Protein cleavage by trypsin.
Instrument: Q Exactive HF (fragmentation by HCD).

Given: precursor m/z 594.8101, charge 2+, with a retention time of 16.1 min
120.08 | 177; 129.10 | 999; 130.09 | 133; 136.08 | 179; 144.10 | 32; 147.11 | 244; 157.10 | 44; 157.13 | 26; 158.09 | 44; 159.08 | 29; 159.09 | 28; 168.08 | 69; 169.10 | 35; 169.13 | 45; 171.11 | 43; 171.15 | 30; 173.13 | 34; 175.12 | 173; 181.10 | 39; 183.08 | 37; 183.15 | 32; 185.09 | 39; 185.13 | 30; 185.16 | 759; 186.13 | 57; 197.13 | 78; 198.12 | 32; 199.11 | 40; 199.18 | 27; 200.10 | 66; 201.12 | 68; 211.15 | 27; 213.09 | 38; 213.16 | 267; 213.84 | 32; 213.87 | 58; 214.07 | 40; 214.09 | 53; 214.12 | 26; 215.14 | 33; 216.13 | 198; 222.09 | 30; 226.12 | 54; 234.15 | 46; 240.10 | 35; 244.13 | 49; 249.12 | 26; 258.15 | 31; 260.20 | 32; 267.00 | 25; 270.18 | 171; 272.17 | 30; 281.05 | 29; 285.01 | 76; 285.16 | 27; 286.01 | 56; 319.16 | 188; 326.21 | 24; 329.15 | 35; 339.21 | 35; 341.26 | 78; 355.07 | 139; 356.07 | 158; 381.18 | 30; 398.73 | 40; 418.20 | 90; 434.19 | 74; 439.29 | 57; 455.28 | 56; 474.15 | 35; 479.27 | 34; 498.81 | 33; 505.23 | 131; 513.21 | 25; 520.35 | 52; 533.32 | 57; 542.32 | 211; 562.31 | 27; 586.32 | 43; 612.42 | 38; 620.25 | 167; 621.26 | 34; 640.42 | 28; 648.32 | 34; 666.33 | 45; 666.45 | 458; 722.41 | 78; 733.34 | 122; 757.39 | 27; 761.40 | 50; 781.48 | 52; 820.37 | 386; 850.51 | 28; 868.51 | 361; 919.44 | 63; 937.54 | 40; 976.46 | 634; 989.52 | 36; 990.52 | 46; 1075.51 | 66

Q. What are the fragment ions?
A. {"y(1)-H2O": 129.10, "y(1)-NH3": 130.09, "y(1)": 147.11, "a(2)": 185.16, "b(2)": 213.16, "y(2)-H2O": 244.13, "b(3)": 270.18, "y(3)": 319.16, "y(4)": 434.19, "y(5)": 505.23, "y(6)": 620.25, "y(7)": 733.34, "y(8)": 820.37, "y(9)": 919.44, "y(10)": 976.46}

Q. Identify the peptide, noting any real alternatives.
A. LVGVSIDADGDK (confidence 99%)

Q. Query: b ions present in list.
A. b2 and b3.

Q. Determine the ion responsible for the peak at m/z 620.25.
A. It is y(6) at m/z 620.25: the last 6 residues (DADGDK), charge 1+.

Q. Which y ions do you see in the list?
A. y1, y3, y4, y5, y6, y7, y8, y9 and y10.

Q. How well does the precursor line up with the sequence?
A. That is an error of +1.9 ppm, since the calculated m/z is 594.8090.